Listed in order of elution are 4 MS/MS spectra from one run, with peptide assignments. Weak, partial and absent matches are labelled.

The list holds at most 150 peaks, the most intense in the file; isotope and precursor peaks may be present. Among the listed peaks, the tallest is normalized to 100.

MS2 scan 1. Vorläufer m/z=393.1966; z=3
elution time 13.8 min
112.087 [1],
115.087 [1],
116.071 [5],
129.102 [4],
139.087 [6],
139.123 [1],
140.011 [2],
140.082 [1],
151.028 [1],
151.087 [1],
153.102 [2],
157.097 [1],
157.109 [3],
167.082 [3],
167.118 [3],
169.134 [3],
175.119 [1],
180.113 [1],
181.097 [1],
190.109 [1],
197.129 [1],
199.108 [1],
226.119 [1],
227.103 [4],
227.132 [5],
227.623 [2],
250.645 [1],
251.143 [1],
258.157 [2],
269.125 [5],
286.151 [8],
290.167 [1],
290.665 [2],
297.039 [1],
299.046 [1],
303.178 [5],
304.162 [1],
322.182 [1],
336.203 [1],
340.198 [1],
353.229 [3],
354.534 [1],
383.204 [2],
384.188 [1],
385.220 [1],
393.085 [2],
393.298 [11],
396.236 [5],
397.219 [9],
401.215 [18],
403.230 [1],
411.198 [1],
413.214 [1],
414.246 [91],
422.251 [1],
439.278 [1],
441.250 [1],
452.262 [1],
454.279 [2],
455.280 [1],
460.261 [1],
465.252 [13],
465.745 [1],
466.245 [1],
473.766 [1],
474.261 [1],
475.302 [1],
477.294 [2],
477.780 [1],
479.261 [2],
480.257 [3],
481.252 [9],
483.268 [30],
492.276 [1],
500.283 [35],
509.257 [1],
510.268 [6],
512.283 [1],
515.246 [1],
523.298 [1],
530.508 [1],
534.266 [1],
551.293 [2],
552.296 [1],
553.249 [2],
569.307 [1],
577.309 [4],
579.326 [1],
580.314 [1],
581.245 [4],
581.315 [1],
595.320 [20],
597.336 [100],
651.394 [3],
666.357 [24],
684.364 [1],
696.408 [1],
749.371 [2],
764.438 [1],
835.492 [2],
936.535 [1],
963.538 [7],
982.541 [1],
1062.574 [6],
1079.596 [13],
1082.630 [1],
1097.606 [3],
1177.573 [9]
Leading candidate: no reliable match
Observed mass: 1176.568 Da

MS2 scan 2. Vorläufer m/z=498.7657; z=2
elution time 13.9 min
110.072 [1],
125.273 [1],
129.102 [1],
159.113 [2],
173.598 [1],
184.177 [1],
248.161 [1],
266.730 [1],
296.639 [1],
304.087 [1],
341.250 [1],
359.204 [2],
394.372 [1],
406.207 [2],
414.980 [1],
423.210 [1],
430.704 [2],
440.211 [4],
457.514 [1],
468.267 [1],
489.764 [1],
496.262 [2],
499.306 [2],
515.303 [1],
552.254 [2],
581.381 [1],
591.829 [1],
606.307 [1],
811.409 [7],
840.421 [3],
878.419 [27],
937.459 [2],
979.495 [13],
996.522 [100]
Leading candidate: not identified
Observed mass: 995.517 Da

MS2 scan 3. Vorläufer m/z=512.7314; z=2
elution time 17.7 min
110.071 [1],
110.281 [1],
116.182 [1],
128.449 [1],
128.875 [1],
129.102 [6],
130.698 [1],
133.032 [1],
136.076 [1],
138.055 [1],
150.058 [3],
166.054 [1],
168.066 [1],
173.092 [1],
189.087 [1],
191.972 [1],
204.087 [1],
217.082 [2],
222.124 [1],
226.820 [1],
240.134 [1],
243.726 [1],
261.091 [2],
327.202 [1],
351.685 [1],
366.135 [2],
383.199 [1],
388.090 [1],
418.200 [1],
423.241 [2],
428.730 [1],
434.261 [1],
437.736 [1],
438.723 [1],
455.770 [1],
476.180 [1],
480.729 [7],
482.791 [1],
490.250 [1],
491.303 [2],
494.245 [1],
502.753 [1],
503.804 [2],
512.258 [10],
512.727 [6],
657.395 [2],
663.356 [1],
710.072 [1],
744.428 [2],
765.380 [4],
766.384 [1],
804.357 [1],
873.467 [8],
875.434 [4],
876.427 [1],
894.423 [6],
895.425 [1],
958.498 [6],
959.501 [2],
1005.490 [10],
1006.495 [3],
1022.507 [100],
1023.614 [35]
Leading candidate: no confident match
Observed mass: 1023.448 Da
Seems to contain ions of: KETKAVSEM [z=2] - y1+ = 150.058, y3+ = 366.135, b6+ = 657.395, b7+ = 744.428, y7+ = 765.380, b8+ = 873.467, y8+ = 894.423

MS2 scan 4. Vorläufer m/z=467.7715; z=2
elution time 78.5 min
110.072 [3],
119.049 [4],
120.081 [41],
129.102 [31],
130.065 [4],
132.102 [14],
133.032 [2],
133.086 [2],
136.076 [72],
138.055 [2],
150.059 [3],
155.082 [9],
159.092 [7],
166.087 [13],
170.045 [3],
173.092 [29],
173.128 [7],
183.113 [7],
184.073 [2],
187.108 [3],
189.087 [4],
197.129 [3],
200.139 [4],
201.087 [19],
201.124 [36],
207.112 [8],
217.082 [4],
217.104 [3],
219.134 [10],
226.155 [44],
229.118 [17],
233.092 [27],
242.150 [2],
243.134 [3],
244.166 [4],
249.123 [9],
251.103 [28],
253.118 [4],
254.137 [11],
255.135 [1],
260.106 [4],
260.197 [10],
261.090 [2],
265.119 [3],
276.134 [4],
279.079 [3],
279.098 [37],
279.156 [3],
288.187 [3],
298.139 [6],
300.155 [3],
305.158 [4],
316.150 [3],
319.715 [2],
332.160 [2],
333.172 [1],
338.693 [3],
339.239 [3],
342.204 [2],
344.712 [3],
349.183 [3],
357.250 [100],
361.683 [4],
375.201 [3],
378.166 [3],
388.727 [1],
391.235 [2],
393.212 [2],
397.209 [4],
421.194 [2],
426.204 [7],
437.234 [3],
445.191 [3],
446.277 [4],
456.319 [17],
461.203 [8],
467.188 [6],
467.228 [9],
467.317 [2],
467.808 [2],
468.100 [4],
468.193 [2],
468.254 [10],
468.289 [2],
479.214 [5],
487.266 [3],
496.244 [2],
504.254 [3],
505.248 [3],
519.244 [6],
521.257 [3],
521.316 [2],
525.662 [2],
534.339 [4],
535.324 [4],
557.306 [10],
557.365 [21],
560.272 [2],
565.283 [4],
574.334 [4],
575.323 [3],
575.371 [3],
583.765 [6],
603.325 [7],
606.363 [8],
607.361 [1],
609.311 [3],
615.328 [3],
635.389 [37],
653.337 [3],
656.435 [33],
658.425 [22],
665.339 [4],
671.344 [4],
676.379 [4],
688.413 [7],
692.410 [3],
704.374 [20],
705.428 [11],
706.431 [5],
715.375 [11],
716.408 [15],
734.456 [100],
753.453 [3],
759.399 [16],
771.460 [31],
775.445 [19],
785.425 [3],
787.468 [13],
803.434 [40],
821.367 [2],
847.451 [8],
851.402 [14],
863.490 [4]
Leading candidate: AEVTRFVL
P(correct): 0.99
PTMs: none | Molecular formula: C43H71N11O12 | Bond coverage: 6 of 7 | Protein match: Torsin-4A (TOR4A, Q9NXH8) | Observed mass: 933.528 Da | Residues whose order the peaks leave open: A1-E2
Peak assignments: y1+ = 132.102, y4+ = 534.339, y5+ = 635.389, y6+ = 734.456, b2+ = 201.087, b3+ = 300.155, b5+ = 557.306, b5++ = 279.156, b6+ = 704.374, b7-H2O+ = 785.425, a2+ = 173.092, a6+ = 676.379, immonium F = 120.081

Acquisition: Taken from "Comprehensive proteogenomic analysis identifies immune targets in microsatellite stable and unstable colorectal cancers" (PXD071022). Material from Homo sapiens was analysed. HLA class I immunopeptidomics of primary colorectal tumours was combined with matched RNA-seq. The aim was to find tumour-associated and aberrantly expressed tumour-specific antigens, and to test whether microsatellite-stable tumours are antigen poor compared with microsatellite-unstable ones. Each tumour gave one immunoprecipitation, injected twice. Digestion: none; peptides measured without protease treatment. Spectra from Orbitrap Ascend.